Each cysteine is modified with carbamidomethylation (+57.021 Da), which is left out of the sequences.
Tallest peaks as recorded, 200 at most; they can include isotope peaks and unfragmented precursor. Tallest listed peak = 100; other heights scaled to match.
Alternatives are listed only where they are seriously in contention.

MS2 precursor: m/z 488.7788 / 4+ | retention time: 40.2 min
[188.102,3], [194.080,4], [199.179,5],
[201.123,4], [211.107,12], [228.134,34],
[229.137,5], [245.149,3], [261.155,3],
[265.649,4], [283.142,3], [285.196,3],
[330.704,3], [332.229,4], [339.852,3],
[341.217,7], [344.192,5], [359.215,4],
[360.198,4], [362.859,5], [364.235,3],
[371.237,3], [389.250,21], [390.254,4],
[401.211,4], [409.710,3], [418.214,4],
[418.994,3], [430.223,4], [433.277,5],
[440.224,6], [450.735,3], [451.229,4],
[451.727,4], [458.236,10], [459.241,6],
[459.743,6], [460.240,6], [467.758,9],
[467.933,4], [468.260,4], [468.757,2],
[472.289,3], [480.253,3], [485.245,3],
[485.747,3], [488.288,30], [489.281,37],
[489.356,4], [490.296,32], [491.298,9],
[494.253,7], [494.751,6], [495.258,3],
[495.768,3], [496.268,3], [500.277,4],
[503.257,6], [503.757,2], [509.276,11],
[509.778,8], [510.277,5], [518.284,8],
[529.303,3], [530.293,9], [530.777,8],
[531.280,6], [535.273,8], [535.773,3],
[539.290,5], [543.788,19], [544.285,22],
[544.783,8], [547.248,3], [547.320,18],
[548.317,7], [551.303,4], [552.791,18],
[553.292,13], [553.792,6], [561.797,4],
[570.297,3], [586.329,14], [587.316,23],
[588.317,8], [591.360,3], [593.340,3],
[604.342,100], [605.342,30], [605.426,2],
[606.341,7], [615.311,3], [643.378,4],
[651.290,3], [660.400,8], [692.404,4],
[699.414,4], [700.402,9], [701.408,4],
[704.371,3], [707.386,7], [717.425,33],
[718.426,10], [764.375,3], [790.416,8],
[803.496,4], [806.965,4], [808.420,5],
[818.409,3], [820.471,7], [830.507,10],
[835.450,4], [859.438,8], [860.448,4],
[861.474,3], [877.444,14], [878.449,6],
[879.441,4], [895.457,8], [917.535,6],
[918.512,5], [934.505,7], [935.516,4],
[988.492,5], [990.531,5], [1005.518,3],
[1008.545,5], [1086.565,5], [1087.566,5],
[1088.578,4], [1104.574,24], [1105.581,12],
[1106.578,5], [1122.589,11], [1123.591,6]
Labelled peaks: 389.250 = y_2, 604.342 = y_4, 717.425 = y_5, 359.215 = y_5^2+, 830.507 = y_6, 917.535 = y_7, 228.134 = b_2, 341.217 = b_3, 591.360 = b_5, 692.404 = b_6, 820.471 = b_7, 934.505 = b_8, 467.758 = b_8^2+, 518.284 = b_9^2+, 1122.589 = b_10, 561.797 = b_10^2+, 371.237 = y_2-H2O, 472.289 = y_3-H2O, 586.329 = y_4-H2O, 587.316 = y_4-NH3, 699.414 = y_5-H2O, 700.402 = y_5-NH3, 918.512 = y_15-NH3^2+, 211.107 = b_2-NH3, 509.276 = b_9-H2O^2+, 1104.574 = b_10-H2O, 552.791 = b_10-H2O^2+, 201.123 = int SL, 344.192 = int TK[GG], 364.235 = int LLH, 440.224 = int NTK[GG]-H2O, 458.236 = int NTK[GG], 480.253 = int LHTQ, 229.137 = b_2 iso1, 390.254 = y_2 iso1, 459.241 = int NTK[GG] iso1, 468.260 = b_8^2+ iso1, 509.778 = b_9-H2O^2+ iso1, 510.277 = b_9-H2O^2+ iso2, 553.292 = b_10-H2O^2+ iso1, 553.792 = b_10-H2O^2+ iso2, 588.317 = y_4-NH3 iso1, 605.342 = y_4 iso1, 606.341 = y_4 iso2, 701.408 = y_5-NH3 iso1, 718.426 = y_5 iso1, 935.516 = b_8 iso1, 1105.581 = b_10-H2O iso1, 1106.578 = b_10-H2O iso2, 1123.591 = b_10 iso1
Sequence: VQLLHTQNTSLINTK[GG]K
ID confidence: almost certain
Mods: a diglycine remnant of ubiquitin on K15
Molecular formula: C84H146N26O27
Bond coverage: 11 of 15
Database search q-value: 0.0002

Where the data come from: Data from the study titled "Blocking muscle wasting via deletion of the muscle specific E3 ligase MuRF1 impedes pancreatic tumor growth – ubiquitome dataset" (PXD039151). Biological source: Mus musculus. Sample details: material: tibialis anterior muscle (pooled); extract: diGly (K-ε-GG) ubiquitin remnant peptide enrichment. The digestion used trypsin. The spectra come from Orbitrap Fusion Lumos, and fragmentation was by HCD.